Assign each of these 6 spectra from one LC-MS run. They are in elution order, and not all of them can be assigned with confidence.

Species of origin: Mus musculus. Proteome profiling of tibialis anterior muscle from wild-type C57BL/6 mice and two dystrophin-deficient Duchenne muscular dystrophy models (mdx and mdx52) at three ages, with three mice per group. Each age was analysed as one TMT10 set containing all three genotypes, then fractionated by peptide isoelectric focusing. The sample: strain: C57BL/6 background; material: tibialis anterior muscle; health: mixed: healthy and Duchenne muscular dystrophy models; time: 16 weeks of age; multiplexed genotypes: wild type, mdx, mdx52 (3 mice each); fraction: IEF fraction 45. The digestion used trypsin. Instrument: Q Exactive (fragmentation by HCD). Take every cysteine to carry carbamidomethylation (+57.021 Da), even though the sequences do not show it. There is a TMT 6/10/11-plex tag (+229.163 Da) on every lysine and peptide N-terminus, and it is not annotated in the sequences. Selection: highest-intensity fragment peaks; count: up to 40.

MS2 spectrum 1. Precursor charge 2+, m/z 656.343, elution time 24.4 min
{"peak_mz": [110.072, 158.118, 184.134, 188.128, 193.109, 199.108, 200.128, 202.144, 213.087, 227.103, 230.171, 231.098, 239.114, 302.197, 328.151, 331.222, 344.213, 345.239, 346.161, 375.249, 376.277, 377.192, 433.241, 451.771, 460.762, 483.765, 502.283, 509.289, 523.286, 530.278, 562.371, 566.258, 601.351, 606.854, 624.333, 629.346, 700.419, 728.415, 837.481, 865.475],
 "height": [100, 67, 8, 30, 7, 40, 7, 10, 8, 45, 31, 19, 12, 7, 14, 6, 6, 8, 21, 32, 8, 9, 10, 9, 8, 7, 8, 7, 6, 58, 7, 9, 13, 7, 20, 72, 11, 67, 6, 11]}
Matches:
- NGEVVHTPET (99%)
Elemental formula: C53[13C]4H91N14[15N]O20
Ions assigned: 110.07 -> imm H, 199.11 -> internal TP, 227.10 -> internal PE, 230.17 -> tag ion, 231.10 -> y2-H2O, 239.11 -> internal HT, 328.15 -> y3-H2O, 344.21 -> b1, 346.16 -> y3, 433.24 -> b6++, 483.77 -> b7++, 502.28 -> a3, 523.29 -> b8-H2O++, 530.28 -> b3, 566.26 -> y5-H2O, 601.35 -> a4, 629.35 -> b4, 700.42 -> a5, 728.42 -> b5, 837.48 -> a6, 865.48 -> b6

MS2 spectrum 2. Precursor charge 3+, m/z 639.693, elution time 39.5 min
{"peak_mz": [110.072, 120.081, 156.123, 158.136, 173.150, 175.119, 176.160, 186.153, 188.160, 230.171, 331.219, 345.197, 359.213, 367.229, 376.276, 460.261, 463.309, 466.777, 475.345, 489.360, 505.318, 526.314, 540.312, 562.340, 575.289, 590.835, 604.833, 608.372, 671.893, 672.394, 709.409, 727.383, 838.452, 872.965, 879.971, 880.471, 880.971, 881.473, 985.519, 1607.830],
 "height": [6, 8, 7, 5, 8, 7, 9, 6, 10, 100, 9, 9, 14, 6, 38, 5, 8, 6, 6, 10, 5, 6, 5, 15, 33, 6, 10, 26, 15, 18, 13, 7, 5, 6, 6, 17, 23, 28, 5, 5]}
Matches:
- ETDKFEFGEK (99%)
Elemental formula: C79[13C]12H140N15[15N]3O26
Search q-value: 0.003
Ions assigned: 120.08 -> imm F, 230.17 -> tag ion, 331.22 -> a1, 359.21 -> b1, 376.28 -> y1, 460.26 -> b2, 466.78 -> b4++, 505.32 -> y2, 540.31 -> b5++, 562.34 -> y3, 575.29 -> b3, 604.83 -> b6++, 671.89 -> y7++, 672.39 -> y7++ isotope, 709.41 -> y4, 838.45 -> y5, 985.52 -> y6

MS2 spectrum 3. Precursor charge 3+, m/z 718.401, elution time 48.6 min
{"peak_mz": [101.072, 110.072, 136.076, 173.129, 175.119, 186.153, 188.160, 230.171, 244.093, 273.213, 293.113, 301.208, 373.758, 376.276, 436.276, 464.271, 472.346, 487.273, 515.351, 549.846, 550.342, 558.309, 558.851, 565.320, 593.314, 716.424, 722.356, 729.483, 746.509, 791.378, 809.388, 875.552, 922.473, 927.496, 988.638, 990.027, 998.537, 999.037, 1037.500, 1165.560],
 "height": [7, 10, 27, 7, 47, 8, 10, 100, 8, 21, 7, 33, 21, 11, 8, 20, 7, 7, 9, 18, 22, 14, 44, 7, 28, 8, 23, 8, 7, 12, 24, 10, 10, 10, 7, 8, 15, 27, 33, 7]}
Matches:
- AYEESLDQLETLKR (99%)
Elemental formula: C89[13C]8H159N21[15N]2O31
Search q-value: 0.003
Ions assigned: 101.07 -> imm Q, 136.08 -> imm Y, 175.12 -> y1, 230.17 -> tag ion, 244.09 -> internal DQ, 273.21 -> a1, 293.11 -> internal YE, 301.21 -> b1, 373.76 -> y4++, 436.28 -> a2, 464.27 -> b2, 515.35 -> y2-NH3, 549.85 -> y7-H2O++, 550.34 -> y7-NH3++, 558.85 -> y7++, 565.32 -> a3, 593.31 -> b3, 716.42 -> y10++, 722.36 -> b4, 729.48 -> y4-NH3, 746.51 -> y4, 791.38 -> b5-H2O, 809.39 -> b5, 875.55 -> y5, 922.47 -> b6, 988.64 -> y6, 1037.50 -> b7, 1165.56 -> b8

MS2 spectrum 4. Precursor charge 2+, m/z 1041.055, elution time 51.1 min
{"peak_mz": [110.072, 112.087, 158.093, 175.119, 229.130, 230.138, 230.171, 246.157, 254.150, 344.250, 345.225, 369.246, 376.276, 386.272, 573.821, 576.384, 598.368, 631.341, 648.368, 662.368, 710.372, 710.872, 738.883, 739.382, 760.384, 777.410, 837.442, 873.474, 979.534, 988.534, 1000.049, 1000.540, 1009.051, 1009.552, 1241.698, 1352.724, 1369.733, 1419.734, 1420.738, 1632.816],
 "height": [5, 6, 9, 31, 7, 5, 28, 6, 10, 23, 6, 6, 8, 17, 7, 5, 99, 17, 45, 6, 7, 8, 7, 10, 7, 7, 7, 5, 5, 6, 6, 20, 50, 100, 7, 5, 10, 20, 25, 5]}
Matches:
- RFDEILE[Methyl]ASDGIM[Oxidation]VAR (85%)
Elemental formula: C87[13C]4H150N23[15N]O29S
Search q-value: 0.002
Ions assigned: 112.09 -> imm R-NH3, 158.09 -> y1-NH3, 175.12 -> y1, 229.13 -> y2-NH3, 230.17 -> tag ion, 246.16 -> y2, 345.23 -> y3, 386.27 -> b1, 598.37 -> y6-CH4SO, 631.34 -> b3-NH3, 648.37 -> b3, 662.37 -> y6, 710.37 -> b10++, 710.87 -> b10++ isotope, 738.88 -> b11++, 739.38 -> b11++ isotope, 760.38 -> b4-NH3, 777.41 -> b4, 873.47 -> b5-NH3, 1009.05 -> precursor-CH4SO++, 1009.55 -> precursor-CH4SO++ isotope, 1369.73 -> y13-CH4SO, 1419.73 -> b10, 1420.74 -> b10 isotope

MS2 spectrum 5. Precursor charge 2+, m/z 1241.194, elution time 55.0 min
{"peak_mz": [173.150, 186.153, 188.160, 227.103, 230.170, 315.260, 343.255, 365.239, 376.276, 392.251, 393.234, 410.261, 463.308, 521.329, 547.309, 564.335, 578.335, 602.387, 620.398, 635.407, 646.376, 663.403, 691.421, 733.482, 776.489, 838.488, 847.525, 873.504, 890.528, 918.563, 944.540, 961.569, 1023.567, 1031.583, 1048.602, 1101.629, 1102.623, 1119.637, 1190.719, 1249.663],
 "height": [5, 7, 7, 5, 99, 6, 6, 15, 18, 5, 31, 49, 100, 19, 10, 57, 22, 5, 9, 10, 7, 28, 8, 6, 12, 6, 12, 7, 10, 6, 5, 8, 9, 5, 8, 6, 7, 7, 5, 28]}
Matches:
- YR[Deamidated]ILNASAIPEGQFIDSK (85%)
Elemental formula: C107[13C]8H183N25[15N]2O33
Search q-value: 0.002
Ions assigned: 227.10 -> internal PE, 230.17 -> tag ion, 365.24 -> a1, 376.28 -> y1, 393.23 -> b1, 463.31 -> y2, 578.34 -> y3, 635.41 -> a3, 646.38 -> b3-NH3, 663.40 -> b3, 691.42 -> y4, 776.49 -> b4, 838.49 -> y5, 873.50 -> b5-NH3, 890.53 -> b5, 944.54 -> b6-NH3, 961.57 -> b6, 1023.57 -> y7, 1031.58 -> b7-NH3, 1048.60 -> b7, 1101.63 -> b8-H2O, 1102.62 -> b8-H2O isotope, 1119.64 -> b8, 1249.66 -> y9

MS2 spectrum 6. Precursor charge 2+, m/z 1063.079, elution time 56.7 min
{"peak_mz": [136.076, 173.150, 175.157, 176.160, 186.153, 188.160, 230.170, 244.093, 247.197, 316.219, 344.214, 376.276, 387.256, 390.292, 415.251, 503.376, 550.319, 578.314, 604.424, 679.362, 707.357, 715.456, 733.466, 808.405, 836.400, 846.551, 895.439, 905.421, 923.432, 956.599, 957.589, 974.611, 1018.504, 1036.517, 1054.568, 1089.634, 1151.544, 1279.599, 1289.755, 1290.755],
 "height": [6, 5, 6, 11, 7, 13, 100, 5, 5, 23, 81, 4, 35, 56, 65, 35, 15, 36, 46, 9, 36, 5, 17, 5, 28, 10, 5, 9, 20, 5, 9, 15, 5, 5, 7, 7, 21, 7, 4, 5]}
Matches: no confident match